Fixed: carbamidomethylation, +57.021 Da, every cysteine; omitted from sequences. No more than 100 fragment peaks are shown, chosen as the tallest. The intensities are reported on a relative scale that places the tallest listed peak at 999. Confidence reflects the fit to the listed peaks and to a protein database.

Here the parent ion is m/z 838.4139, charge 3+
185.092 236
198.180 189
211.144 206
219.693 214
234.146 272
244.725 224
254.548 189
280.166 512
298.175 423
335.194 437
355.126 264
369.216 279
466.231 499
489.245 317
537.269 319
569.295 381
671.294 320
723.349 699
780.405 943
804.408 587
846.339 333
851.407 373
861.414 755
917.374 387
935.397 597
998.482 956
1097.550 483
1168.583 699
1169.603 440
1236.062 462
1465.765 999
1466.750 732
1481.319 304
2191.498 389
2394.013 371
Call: VM[Oxidation]ELGCGTALPSLAVFQWAMTSK, probability 99%
Modified residues: oxidation on M2
Formula: C111H177N27O33S3
Calculated monoisotopic mass: 2512.2164 Da
Error: +1.4 ppm
Bond coverage: 12 of 22
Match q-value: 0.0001
From protein: protein-histidine N-methyltransferase (FUG_LOCUS580635, A0A2H3GCP7)
Protein's organism: Gibberella zeae
Measured neutral mass: 2512.220 Da
Annotated peaks: 234.146 y2 +SK, 335.194 y3 +T, 466.231 y4 +M, 537.269 y5 +A, 723.349 y6 +W, 851.407 y7 +Q, 998.482 y8 +F, 1097.550 y9 +V, 1168.583 y10 +A, 1465.765 y13 +PSL, 489.245 b4, 935.397 b9, 846.339 b8-H2O, 917.374 b9-H2O, 185.092 internal PS, 211.144 internal LP, 280.166 internal LPS-H2O, 298.175 internal LPS, 369.216 internal ALPS

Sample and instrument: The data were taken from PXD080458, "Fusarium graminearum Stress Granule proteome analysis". The origin of the sample is Fusarium graminearum. Experimental condition: extract: stress granule-enriched fraction. The protease used was trypsin. Measured on Q Exactive.